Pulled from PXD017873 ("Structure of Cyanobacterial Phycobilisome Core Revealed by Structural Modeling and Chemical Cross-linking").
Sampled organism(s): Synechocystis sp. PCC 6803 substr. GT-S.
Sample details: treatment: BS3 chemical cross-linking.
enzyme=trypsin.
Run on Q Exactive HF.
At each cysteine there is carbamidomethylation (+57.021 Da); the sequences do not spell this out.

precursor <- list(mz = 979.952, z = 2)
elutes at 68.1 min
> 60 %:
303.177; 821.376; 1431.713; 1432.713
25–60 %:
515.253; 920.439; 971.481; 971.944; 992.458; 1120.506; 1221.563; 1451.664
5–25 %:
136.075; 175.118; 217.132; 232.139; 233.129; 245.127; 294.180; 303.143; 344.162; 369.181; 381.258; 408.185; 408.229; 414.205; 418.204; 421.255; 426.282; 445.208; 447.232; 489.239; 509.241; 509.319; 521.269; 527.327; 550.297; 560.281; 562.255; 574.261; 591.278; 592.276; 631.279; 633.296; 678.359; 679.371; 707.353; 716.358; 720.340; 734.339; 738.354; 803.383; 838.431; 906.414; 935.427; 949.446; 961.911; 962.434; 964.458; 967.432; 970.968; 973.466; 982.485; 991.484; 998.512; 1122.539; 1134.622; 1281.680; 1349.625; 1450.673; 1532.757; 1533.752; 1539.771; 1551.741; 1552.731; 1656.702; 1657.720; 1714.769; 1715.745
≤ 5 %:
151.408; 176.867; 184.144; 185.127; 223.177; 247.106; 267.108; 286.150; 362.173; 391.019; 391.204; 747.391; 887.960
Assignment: FPYTTQTQGNNFAADQR [confident]
Formula: C85H123N25O29; Calculated monoisotopic mass: 1957.8919 Da; Backbone bonds with an ion: 16 of 16; Taxon: Synechocystis sp.; Neutral mass: 1957.889 Da
Marked peaks: [(175.118, "y1"), (303.177, "y2"), (418.204, "y3"), (489.239, "y4"), (560.281, "y5"), (707.353, "y6"), (821.376, "y7"), (935.427, "y8"), (992.458, "y9"), (1120.506, "y10"), (1221.563, "y11"), (1349.625, "y12"), (1450.673, "y13"), (1551.741, "y14"), (1714.769, "y15"), (906.414, "y16^2"), (245.127, "b2"), (408.185, "b3"), (509.241, "b4"), (738.354, "b6"), (1656.702, "b15"), (286.150, "y2-NH3"), (803.383, "y7-H2O"), (592.276, "b5-H2O"), (720.340, "b6-H2O"), (949.446, "b8-H2O"), (217.132, "a2"), (344.162, "internal-PYT-H2O"), (362.173, "internal-PYT"), (591.278, "internal-PYTTQ"), (136.075, "immonium Y"), (1451.664, "y13+i"), (1552.731, "y14+i")]